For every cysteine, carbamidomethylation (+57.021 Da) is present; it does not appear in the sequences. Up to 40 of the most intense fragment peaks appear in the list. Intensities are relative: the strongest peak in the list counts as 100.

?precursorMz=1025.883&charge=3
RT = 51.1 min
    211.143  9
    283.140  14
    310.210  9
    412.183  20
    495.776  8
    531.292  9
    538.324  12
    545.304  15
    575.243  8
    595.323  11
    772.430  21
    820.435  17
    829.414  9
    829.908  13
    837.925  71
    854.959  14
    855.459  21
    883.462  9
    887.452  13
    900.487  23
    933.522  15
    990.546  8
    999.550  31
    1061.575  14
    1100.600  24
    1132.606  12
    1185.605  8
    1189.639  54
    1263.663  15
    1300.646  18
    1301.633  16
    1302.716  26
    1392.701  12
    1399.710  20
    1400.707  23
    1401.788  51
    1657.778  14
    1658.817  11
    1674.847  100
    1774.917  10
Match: KYNMVAILGAAGIVPGQEYTVQNINNGIK
Est. probability: 0.99
Chemical formula: C137H223N37O41S; Calculated mass: 3074.6223 Da; From protein: Uncharacterized protein (NEZAVI_LOCUS14726, A0A9P0MYA5); Taxon: Nezara viridula; Order not fixed by the main ion series: K1-I7, P15-Q17, N23-I24, N25-K29
Peak labels:
- PGQ internal, 283.140
- IVP internal, 310.210
- PGQE internal, 412.183
- b(9)(2+), 495.776
- b(10)(2+), 531.292
- y(5), 545.304
- PGQEY internal, 575.243
- b(12)(2+), 595.323
- y(7), 772.430
- b(7), 820.435
- y(15)-NH3(2+), 829.414
- y(15)(2+), 837.925
- y(8)-NH3, 883.462
- y(16)(2+), 887.452
- y(8), 900.487
- b(8), 933.522
- b(9), 990.546
- y(9), 999.550
- b(10), 1061.575
- y(10), 1100.600
- b(11), 1132.606
- b(12), 1189.639
- y(11), 1263.663
- b(13), 1302.716
- y(12), 1392.701
- b(27)-H2O(2+), 1399.710
- b(14), 1401.788
- y(15), 1674.847

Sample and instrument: Taxon: Nezara viridula. The protein sample was treated with trypsin for digestion. Source instrument: Q Exactive Plus.